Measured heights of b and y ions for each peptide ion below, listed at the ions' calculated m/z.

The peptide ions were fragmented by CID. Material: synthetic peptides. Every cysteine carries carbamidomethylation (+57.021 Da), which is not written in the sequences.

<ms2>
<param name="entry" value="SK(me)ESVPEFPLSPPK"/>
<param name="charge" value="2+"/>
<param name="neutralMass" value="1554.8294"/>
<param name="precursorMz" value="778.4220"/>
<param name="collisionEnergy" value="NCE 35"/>
<mzs>230.150 244.166 341.218 359.193 393.231 428.250 446.225 545.293 555.813 564.800 599.329 608.316 638.387 642.346 656.843 663.851 705.369 734.906 771.388 785.456 914.498 918.457 1011.551 1110.619 1128.594 1197.651 1215.626 1312.678 1326.694</mzs>
<intensities>1 4 24 7 2 10 7 35 1 2 2 3 14 4 5 3 1 8 7 7 2 13 100 4 7 18 30 2 10</intensities>
<annotation>"b2+" "y2+" "y3+" "b3+" "y7++" "y4+" "b4+" "b5+" "y10++" "b10++" "y11++" "b11++" "y6+" "b6+" "b12++" "y12++" "b13++" "y13++" "b7+" "y7+" "y8+" "b8+" "y9+" "y10+" "b10+" "y11+" "b11+" "b12+" "y12+"</annotation>
</ms2>

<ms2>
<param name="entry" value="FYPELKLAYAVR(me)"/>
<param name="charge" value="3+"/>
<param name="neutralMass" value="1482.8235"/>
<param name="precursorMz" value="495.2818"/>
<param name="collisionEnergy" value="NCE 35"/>
<mzs>311.139 359.240 446.252 474.305 481.771 522.303 587.353 648.355</mzs>
<intensities>21 2 2 3 3 2 100 2</intensities>
<annotation>"b2+" "y3+" "b7++" "y8++" "b8++" "y4+" "y10++" "b11++"</annotation>
</ms2>

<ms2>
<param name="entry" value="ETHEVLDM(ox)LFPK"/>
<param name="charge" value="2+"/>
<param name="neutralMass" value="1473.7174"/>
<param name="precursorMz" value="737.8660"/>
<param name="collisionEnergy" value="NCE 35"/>
<mzs>244.166 368.156 391.234 497.199 504.318 596.267 622.821 651.353 673.345 709.352 766.380 824.378 879.464 971.414 978.533 1084.498 1107.575 1231.566</mzs>
<intensities>31 8 27 19 8 23 100 27 35 19 31 15 50 4 31 27 23 58</intensities>
<annotation>"y2+" "b3+" "y3+" "b4+" "y4+" "b5+" "y10++" "y5+" "y11++" "b6+" "y6+" "b7+" "y7+" "b8+" "y8+" "b9+" "y9+" "b10+"</annotation>
</ms2>

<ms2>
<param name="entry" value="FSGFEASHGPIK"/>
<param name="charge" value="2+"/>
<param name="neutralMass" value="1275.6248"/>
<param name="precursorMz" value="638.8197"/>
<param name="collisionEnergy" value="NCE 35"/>
<mzs>235.108 260.197 292.129 355.203 357.250 414.271 419.725 439.198 493.259 509.225 521.769 551.330 565.285 568.240 709.399 726.309 838.442 863.368 920.390 985.510 1017.442 1042.532 1129.564 1130.526</mzs>
<intensities>6 2 7 1 11 46 3 4 16 2 100 25 68 6 61 2 63 21 12 12 2 26 6 31</intensities>
<annotation>"b2+" "y2+" "b3+" "y7++" "y3+" "y4+" "y8++" "b4+" "y9++" "b10++" "y10++" "y5+" "y11++" "b5+" "y7+" "b7+" "y8+" "b8+" "b9+" "y9+" "b10+" "y10+" "y11+" "b11+"</annotation>
</ms2>

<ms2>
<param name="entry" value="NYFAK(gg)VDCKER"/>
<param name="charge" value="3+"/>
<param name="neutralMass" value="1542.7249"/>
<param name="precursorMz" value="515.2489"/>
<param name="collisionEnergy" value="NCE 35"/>
<mzs>278.114 296.647 354.161 403.695 425.182 496.219 524.764 560.282 633.817 707.314 715.348</mzs>
<intensities>6 4 1 2 4 1 3 14 100 1 6</intensities>
<annotation>"b2+" "y4++" "y5++" "y6++" "b3+" "b4+" "y7++" "y8++" "y9++" "y5+" "y10++"</annotation>
</ms2>

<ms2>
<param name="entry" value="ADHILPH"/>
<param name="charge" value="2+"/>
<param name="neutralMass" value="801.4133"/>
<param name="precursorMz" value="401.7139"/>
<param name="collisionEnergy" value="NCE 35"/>
<mzs>275.653 308.682 324.130 366.214</mzs>
<intensities>2 7 100 2</intensities>
<annotation>"b5++" "y5++" "b3+" "y3+"</annotation>
</ms2>

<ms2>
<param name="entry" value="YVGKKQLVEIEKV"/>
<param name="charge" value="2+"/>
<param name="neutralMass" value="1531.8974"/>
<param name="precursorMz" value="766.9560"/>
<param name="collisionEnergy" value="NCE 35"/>
<mzs>246.181 263.139 375.224 448.255 488.308 523.306 543.332 576.350 579.848 607.379 617.350 635.890 644.369 685.424 704.409 708.417 716.419 817.493 829.503 916.561 957.562 1045.604 1085.656 1158.688 1213.751 1270.773 1287.731</mzs>
<intensities>8 4 8 4 11 3 2 6 6 4 20 44 23 6 6 100 10 13 9 35 14 28 29 35 1 16 38</intensities>
<annotation>"y2+" "b2+" "y3+" "b4+" "y4+" "b9++" "y9++" "b5+" "b10++" "y10++" "y5+" "y11++" "b11++" "y12++" "b6+" "b12++" "y6+" "b7+" "y7+" "b8+" "y8+" "b9+" "y9+" "b10+" "y10+" "y11+" "b11+"</annotation>
</ms2>

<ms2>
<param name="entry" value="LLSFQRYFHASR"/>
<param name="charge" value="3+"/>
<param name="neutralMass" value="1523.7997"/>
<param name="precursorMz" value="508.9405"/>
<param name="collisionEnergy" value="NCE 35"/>
<mzs>227.175 314.207 333.188 468.744 470.247 532.773 596.817 606.307 617.315 632.335 649.823 706.365</mzs>
<intensities>6 1 3 2 6 4 3 8 1 1 100 20</intensities>
<annotation>"b2+" "b3+" "y3+" "y7++" "y4+" "y8++" "b9++" "y9++" "y5+" "b10++" "y10++" "y11++"</annotation>
</ms2>

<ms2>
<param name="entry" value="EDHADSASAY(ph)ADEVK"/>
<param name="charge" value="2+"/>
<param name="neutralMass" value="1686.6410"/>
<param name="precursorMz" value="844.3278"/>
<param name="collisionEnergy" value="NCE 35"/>
<mzs>246.181 363.638 375.224 382.136 407.154 442.673 453.173 490.251 561.288 568.200 599.706 618.245 653.764 655.232 657.220 721.741 722.293 726.269 771.275 779.807 804.318 813.301 875.355 884.338 962.387 1033.424 1120.456 1127.368 1198.405 1235.483 1306.520 1313.432 1442.474 1443.579 1541.543</mzs>
<intensities>4 18 14 8 4 1 9 8 20 21 1 1 1 11 2 4 100 19 8 12 61 17 26 8 90 30 69 6 4 49 34 8 9 3 6</intensities>
<annotation>"y2+" "b7++" "y3+" "b3+" "b8++" "b9++" "b4+" "y4+" "y5+" "b5+" "b11++" "y11++" "y12++" "b6+" "b12++" "b13++" "y13++" "b7+" "b14++" "y14++" "y6+" "b8+" "y7+" "b9+" "y8+" "y9+" "y10+" "b10+" "b11+" "y11+" "y12+" "b12+" "b13+" "y13+" "b14+"</annotation>
</ms2>

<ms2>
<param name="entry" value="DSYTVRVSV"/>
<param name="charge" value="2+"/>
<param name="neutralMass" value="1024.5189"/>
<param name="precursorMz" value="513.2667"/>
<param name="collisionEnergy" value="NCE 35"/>
<mzs>203.066 205.118 304.187 366.130 411.211 412.237 454.727 455.753 460.288 467.177 559.356 566.246 660.404 722.347 821.415 823.467 908.447</mzs>
<intensities>12 31 17 17 5 60 95 7 78 38 57 12 100 28 52 36 29</intensities>
<annotation>"b2+" "y2+" "y3+" "b3+" "b7++" "y7++" "b8++" "y8++" "y4+" "b4+" "y5+" "b5+" "y6+" "b6+" "b7+" "y7+" "b8+"</annotation>
</ms2>

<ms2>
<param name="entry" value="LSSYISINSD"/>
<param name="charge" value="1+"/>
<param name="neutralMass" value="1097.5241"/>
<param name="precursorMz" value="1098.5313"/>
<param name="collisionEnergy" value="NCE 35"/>
<mzs>335.120 448.204 451.219 535.236 564.303 648.320 651.335 764.419 811.383 878.462 898.415 965.494 985.447</mzs>
<intensities>10 6 29 74 77 52 68 84 32 84 26 100 6</intensities>
<annotation>"y3+" "y4+" "b4+" "y5+" "b5+" "y6+" "b6+" "b7+" "y7+" "b8+" "y8+" "b9+" "y9+"</annotation>
</ms2>

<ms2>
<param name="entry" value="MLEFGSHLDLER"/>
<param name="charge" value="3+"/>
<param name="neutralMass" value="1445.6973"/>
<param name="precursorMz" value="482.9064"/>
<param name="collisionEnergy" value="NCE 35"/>
<mzs>245.132 374.174 435.227 463.738 532.273 537.272 601.794 645.357 658.336</mzs>
<intensities>10 3 1 8 1 17 100 1 41</intensities>
<annotation>"b2+" "b3+" "y7++" "y8++" "y4+" "y9++" "y10++" "y5+" "y11++"</annotation>
</ms2>